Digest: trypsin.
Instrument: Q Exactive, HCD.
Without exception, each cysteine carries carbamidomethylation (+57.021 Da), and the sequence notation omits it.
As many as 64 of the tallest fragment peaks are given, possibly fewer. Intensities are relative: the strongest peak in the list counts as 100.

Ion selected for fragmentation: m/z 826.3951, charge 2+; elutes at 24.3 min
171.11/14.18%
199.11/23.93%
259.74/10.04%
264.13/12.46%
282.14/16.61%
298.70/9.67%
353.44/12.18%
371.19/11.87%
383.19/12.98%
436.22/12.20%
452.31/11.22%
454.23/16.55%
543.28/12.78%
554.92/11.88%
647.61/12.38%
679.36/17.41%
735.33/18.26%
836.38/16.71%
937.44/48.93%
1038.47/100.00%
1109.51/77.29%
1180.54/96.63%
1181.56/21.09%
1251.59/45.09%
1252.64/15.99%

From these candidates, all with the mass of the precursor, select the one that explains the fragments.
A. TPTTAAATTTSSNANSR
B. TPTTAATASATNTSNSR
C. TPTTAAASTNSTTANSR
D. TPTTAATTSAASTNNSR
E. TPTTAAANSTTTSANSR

Answer: A
Number of matched b and y ions: 9 for A, 6 for B, 6 for C, 5 for D and 6 for E.

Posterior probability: 0.99
Peak assignments:
735.33  y7+
836.38  y8+
937.44  y9+
1038.47  y10+
1109.51  y11+
1180.54  y12+
1251.59  y13+
199.11  b2+
543.28  b6+
282.14  b3-H2O+
383.19  b4-H2O+
454.23  b5-H2O+
171.11  a2+
371.19  int PTTA